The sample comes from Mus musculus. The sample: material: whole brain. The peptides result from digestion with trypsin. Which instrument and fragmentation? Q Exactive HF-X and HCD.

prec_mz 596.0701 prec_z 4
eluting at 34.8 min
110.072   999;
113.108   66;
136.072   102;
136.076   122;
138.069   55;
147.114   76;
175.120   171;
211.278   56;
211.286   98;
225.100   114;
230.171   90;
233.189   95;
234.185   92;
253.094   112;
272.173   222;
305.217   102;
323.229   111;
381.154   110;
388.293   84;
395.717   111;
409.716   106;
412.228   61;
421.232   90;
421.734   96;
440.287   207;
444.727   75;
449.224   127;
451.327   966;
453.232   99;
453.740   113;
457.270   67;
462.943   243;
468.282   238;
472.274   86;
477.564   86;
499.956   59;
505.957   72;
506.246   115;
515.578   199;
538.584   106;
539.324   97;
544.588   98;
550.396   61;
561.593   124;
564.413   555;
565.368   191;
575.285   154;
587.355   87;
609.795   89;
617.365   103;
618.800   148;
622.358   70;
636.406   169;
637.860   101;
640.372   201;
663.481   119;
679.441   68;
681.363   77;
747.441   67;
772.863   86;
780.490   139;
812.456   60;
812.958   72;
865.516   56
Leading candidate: [TMTpro]-SFTHEQDSHGNSSVIK[TMTpro] (99%)
Modifications: a TMTpro tag on the N-terminus and a TMTpro tag on K16
Molecular formula: C90[13C]14H163N25[15N]4O34
Calculated monoisotopic mass: 2380.2268 Da
Precursor error: +10.3 ppm
Cleavages seen: 11 of 15
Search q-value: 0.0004
Protein match: BTB/POZ domain-containing protein 8 (Btbd8, D3YUB6)
Protein positions: 788-803
Protein's organism: Mus musculus
Measured neutral mass: 2380.251 Da
Stretches of unproven order: S1-F2, H4-E5, Q6-D7, H9-G10
Marked peaks: 110.07: imm H; 225.10: int SH; 305.22: tag ion; 451.33: y1; 453.74: b5++; 477.56: b10+++; 515.58: b11+++; 539.32: b2; 544.59: b12+++; 564.41: y2; 575.29: b7++; 609.80: b8-H2O++; 618.80: b8++; 622.36: b3-H2O; 640.37: b3; 663.48: y3; 772.86: b11++